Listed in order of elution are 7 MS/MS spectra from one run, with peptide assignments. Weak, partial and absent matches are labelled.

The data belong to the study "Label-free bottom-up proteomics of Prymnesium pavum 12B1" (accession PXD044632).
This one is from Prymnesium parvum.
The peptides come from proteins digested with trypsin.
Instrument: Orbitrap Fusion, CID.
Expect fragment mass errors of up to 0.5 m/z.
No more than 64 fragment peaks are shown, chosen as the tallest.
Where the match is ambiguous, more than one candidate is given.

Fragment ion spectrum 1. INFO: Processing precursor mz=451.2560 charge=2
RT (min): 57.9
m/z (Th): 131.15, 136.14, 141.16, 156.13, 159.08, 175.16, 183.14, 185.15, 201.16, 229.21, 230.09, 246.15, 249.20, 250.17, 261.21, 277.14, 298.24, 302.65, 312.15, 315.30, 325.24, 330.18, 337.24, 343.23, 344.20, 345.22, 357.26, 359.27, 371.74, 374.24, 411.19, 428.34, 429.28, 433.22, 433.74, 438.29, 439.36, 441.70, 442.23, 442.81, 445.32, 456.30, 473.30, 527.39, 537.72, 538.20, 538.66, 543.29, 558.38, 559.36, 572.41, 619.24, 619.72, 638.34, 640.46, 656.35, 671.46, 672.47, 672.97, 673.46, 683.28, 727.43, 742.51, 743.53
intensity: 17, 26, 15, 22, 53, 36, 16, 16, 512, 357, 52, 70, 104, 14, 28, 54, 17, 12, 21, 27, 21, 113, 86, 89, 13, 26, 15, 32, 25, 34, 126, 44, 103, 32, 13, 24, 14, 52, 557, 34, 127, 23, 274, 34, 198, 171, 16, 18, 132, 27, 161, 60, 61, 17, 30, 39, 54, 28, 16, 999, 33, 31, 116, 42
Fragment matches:
mz,ion
175.16,y1
201.16,a2
229.21,b2
246.15,y2
312.15,b3-H2O
330.18,b3
337.24,y6++
359.27,y3
411.19,b4-H2O
429.28,b4
442.23,p-H2O++
456.30,y4-NH3
473.30,y4
543.29,b5
572.41,y5
673.46,y6
727.43,b7
Best hit: DITVNIAR
Match confidence: 0.99
Other candidates: none in contention
Elemental formula: C38H68N12O13
Calculated mass: 900.5029 Da
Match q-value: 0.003

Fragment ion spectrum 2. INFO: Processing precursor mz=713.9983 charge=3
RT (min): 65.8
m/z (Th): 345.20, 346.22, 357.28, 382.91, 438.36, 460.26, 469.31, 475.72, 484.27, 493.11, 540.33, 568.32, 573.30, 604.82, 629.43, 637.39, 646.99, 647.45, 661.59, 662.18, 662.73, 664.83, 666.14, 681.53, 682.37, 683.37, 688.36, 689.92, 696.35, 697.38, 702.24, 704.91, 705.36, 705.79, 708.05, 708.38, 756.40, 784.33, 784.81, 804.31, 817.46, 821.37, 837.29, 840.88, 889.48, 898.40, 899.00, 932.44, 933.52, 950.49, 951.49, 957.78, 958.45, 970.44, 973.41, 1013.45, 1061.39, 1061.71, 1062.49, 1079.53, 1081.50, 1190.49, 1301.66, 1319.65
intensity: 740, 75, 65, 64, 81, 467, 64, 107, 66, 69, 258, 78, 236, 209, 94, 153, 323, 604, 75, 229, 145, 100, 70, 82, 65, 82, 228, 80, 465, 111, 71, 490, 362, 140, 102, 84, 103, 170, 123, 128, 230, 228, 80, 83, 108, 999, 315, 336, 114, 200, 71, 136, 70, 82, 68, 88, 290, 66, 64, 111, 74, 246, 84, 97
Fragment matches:
mz,ion
345.20,y3
438.36,b4
460.26,y4
475.72,b10++
540.33,b11++
573.30,y5
604.82,b12++
637.39,b7
662.18,b13++
688.36,y6
708.38,b8
784.33,b15++
817.46,y7
821.37,b9
840.88,b16++
889.48,b17-H2O++
898.40,b17++
932.44,y8
933.52,y8 isotope
950.49,b10
951.49,b10 isotope
957.78,y18++
1061.39,y9
1079.53,b11
1190.49,y10
1319.65,y11
Best hit: PKPDAGAALEEEDEDIDPTK
Match confidence: 0.99
Other candidates: none in contention
Elemental formula: C90H142N22O38
Calculated mass: 2138.9855 Da
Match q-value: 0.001

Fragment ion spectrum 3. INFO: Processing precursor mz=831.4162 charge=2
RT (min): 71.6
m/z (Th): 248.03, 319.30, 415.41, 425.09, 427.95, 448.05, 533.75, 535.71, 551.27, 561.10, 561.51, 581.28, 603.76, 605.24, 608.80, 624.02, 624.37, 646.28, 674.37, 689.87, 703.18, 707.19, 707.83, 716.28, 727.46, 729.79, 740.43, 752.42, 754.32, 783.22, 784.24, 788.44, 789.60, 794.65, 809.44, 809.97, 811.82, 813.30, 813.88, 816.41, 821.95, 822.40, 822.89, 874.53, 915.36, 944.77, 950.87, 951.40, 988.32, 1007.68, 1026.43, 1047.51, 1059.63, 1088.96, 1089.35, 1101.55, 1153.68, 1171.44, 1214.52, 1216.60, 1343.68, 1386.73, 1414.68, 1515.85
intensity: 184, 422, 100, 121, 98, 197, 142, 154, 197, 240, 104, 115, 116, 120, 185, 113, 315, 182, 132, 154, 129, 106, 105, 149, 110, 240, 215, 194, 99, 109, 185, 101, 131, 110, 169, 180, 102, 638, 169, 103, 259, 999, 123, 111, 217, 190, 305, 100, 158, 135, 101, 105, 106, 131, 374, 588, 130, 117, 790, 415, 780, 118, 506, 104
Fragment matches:
mz,ion
248.03,y2
319.30,y3
415.41,b4
448.05,y4
561.10,y5
624.37,y11++
674.37,y6
788.44,y7
822.40,p-H2O++
874.53,b8
944.77,y8
988.32,b9
1059.63,y9
1101.55,b10
1214.52,b11
1343.68,b12
1414.68,b13
1515.85,b14
Best hit: [Formyl]-ATVDTSDRNILEATK
Match confidence: 0.90
Other candidates: none in contention
Elemental formula: C68H116N20O28
Calculated mass: 1660.8268 Da
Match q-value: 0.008

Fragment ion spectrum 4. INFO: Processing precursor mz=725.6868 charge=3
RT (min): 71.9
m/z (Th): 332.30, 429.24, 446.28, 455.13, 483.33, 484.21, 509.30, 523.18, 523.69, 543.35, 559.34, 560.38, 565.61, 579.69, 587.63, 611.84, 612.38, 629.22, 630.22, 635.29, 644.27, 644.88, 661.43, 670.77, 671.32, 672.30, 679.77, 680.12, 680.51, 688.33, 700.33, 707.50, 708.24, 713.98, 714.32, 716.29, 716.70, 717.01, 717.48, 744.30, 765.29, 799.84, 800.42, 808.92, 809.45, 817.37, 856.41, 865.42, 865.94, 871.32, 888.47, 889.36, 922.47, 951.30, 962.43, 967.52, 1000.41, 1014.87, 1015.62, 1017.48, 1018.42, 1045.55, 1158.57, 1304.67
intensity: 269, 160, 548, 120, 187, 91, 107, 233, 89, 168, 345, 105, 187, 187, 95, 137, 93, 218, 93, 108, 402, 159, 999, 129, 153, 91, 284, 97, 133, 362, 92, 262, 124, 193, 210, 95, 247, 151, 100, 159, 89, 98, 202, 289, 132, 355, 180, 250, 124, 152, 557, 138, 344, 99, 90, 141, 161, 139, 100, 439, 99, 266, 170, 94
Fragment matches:
mz,ion
332.30,y3
429.24,y4-NH3
446.28,y4
509.30,y9++
523.18,b10++
559.34,y5
560.38,y5 isotope
635.29,b12-H2O++
644.27,b12++
679.77,b13++
688.33,y6
744.30,b14++
808.92,b15++
817.37,y7
856.41,b16-H2O++
865.42,b16++
888.47,y8
889.36,y8 isotope
922.47,b17++
951.30,b18++
967.52,y17++
1017.48,y9
1018.42,y9 isotope
1045.55,b10
1158.57,b11
Best hit: LAGSDKGW[Oxidation]DVIEAEELNGQK
Match confidence: 0.70
Other candidates: none in contention

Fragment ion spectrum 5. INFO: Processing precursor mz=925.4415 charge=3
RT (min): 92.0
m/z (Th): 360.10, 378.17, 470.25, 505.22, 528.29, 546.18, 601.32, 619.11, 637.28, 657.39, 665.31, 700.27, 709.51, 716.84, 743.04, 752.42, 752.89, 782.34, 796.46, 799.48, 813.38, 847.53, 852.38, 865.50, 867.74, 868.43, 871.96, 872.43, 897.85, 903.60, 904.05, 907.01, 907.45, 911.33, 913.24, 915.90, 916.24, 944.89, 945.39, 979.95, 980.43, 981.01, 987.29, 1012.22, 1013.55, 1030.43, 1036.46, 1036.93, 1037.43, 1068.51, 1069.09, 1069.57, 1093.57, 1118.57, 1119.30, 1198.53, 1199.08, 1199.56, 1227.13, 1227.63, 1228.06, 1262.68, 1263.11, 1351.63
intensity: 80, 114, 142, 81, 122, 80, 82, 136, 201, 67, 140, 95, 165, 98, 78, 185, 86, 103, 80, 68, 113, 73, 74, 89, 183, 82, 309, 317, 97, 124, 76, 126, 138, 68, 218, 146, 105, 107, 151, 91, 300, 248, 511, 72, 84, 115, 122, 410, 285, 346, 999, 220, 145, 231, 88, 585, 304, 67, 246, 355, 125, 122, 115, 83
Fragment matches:
mz,ion
360.10,b3-H2O
378.17,b3
470.25,y4
619.11,b5-H2O
637.28,b5
716.84,y13++
782.34,b6-H2O
872.43,y16++
911.33,b7-H2O
987.29,y18++
1012.22,b8-H2O
1030.43,b8
1068.51,y19++
1118.57,y20++
1198.53,y21++
1262.68,y22++
Best hit: M[Oxidation]TEC[Carbamidomethyl]VYETPLTSFAVNDEAKPVVR isolated at M+2
Match confidence: 0.60
Other candidates: M[Oxidation]TEC[Carbamidomethyl]VYETPLTSFAVN[Deamidated]DEAKPVVR isolated at M+1 0.30

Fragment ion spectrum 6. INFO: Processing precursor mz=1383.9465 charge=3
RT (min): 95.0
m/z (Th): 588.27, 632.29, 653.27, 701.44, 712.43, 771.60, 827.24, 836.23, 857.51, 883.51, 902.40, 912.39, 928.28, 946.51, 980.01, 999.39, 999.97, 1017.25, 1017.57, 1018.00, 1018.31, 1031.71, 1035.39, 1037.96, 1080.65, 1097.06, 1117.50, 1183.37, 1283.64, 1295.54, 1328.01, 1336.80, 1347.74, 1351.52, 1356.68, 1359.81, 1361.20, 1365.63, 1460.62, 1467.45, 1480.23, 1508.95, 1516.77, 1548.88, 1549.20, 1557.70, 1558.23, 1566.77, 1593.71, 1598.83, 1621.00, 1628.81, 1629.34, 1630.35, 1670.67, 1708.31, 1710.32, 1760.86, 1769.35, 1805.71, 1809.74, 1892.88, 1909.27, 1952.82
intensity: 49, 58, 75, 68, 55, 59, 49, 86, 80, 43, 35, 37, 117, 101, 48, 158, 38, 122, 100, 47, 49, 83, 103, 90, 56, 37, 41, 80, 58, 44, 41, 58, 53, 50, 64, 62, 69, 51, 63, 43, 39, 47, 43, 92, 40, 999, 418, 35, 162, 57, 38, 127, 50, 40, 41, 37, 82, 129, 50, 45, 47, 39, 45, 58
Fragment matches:
mz,ion
712.43,b7-H2O
946.51,b9-H2O
1017.25,b10-H2O
1035.39,b10
1097.06,y19++
1183.37,y10
1460.62,y26++
1548.88,y28-H2O++
1557.70,y28++
1593.71,y29++
1628.81,y30++
1710.32,y31++
1760.86,y32++
1805.71,y16
1809.74,b18-H2O
1892.88,y34++
Best hit: SGYGTYTYAAPPPADEDAEEEEQKPVAVYEGTWVDGEK isolated at M+1
Match confidence: 0.90
Other candidates: none in contention
Elemental formula: C184H262N42O68
Calculated mass: 4147.8335 Da
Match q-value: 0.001

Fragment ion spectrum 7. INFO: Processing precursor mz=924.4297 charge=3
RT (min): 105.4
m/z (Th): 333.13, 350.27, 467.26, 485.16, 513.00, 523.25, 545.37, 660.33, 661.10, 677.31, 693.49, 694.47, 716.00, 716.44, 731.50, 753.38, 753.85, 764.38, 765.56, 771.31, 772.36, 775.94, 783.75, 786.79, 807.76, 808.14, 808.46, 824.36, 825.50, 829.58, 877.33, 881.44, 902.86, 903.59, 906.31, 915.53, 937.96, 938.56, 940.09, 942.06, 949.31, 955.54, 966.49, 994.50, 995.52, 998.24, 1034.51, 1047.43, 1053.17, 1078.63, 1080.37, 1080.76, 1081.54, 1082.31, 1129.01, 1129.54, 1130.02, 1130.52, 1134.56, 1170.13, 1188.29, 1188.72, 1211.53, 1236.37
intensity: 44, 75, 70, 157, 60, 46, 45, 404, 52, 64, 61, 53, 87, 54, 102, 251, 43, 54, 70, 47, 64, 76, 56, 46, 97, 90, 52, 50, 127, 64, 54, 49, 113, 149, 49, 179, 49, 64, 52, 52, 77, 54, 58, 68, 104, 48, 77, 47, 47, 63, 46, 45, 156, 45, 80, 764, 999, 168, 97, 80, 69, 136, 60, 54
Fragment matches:
mz,ion
350.27,b3
467.26,y3
485.16,a4
753.38,y20+++
764.38,b7-H2O
807.76,y21+++
808.46,y6
829.58,y14++
877.33,b8-H2O
902.86,y15++
966.49,b9
1130.02,y20++
Best hit: EGYYPGDLAFDPLN[Deamidated]LAPKDPEEYR isolated at M+1
Match confidence: 0.85
Other candidates: none in contention
Elemental formula: C127H180N28O42
Calculated mass: 2769.2810 Da